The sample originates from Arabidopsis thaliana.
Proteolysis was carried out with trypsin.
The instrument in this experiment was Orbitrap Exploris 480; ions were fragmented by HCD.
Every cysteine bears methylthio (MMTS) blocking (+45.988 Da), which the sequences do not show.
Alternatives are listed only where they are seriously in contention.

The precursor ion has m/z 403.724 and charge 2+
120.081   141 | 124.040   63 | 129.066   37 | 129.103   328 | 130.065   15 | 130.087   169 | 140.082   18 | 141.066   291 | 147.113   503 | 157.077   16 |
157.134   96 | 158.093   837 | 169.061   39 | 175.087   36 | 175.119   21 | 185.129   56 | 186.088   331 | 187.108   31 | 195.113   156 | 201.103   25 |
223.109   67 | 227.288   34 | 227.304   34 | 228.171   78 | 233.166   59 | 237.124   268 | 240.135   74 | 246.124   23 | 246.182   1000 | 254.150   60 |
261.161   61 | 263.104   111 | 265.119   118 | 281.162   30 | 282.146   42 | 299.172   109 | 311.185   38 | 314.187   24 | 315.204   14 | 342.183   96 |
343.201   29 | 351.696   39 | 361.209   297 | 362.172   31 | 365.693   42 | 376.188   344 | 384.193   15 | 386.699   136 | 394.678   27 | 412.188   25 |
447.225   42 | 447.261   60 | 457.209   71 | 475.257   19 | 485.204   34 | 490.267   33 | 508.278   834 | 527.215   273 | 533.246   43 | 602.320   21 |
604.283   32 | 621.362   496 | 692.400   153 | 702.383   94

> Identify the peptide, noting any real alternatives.
NALFDVK
Chance of being right: 0.99

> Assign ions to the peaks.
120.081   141 [imm F] | 124.040   63 [unassigned] | 129.066   37 [unassigned] | 129.103   328 [y1-H2O] | 130.065   15 [unassigned] | 130.087   169 [y1-NH3] | 140.082   18 [unassigned] | 141.066   291 [unassigned] | 147.113   503 [y1] | 157.077   16 [unassigned] |
157.134   96 [internal AL-CO] | 158.093   837 [a2] | 169.061   39 [b2-NH3] | 175.087   36 [unassigned] | 175.119   21 [unassigned] | 185.129   56 [internal AL] | 186.088   331 [b2] | 187.108   31 [unassigned] | 195.113   156 [unassigned] | 201.103   25 [unassigned] |
223.109   67 [unassigned] | 227.288   34 [unassigned] | 227.304   34 [unassigned] | 228.171   78 [y2-H2O] | 233.166   59 [internal LF-CO] | 237.124   268 [unassigned] | 240.135   74 [unassigned] | 246.124   23 [unassigned] | 246.182   1000 [y2] | 254.150   60 [unassigned] |
261.161   61 [internal LF] | 263.104   111 [internal FD] | 265.119   118 [unassigned] | 281.162   30 [b3-H2O] | 282.146   42 [b3-NH3] | 299.172   109 [b3] | 311.185   38 [y5++] | 314.187   24 [unassigned] | 315.204   14 [unassigned] | 342.183   96 [unassigned] |
343.201   29 [y3-H2O] | 351.696   39 [unassigned] | 361.209   297 [y3] | 362.172   31 [internal FDV] | 365.693   42 [unassigned] | 376.188   344 [internal LFD] | 384.193   15 [unassigned] | 386.699   136 [unassigned] | 394.678   27 [unassigned] | 412.188   25 [unassigned] |
447.225   42 [internal ALFD] | 447.261   60 [unassigned] | 457.209   71 [unassigned] | 475.257   19 [internal LFDV] | 485.204   34 [unassigned] | 490.267   33 [y4-H2O] | 508.278   834 [y4] | 527.215   273 [unassigned] | 533.246   43 [unassigned] | 602.320   21 [unassigned] |
604.283   32 [unassigned] | 621.362   496 [y5] | 692.400   153 [y6] | 702.383   94 [unassigned]

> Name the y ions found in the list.
y1, y2, y3, y4, y5 and y6.

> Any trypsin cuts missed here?
No missed sites.